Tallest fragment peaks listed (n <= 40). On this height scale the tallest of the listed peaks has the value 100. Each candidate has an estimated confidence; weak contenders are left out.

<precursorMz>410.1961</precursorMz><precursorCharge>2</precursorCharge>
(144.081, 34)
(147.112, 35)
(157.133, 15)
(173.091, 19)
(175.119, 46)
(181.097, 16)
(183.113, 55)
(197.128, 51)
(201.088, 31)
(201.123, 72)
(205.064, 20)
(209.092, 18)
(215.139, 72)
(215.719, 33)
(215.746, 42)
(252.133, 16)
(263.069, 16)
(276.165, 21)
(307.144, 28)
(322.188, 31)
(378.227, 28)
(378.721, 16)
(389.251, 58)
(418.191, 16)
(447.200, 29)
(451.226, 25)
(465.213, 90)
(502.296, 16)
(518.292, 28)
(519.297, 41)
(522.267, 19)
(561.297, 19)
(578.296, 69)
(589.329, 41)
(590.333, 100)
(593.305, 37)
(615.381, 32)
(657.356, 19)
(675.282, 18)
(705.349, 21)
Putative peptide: EGEDTLR
Match confidence: 65%
Interpreted peaks: 389.25 = y3, 175.12 = y1

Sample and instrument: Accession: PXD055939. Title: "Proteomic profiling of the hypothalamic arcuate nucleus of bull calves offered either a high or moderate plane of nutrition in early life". Organism(s): Bos taurus. Sample details: material: hypothalamic arcuate nucleus. Cleavage enzyme: trypsin. The spectra come from Q Exactive HF, and fragmentation was by HCD.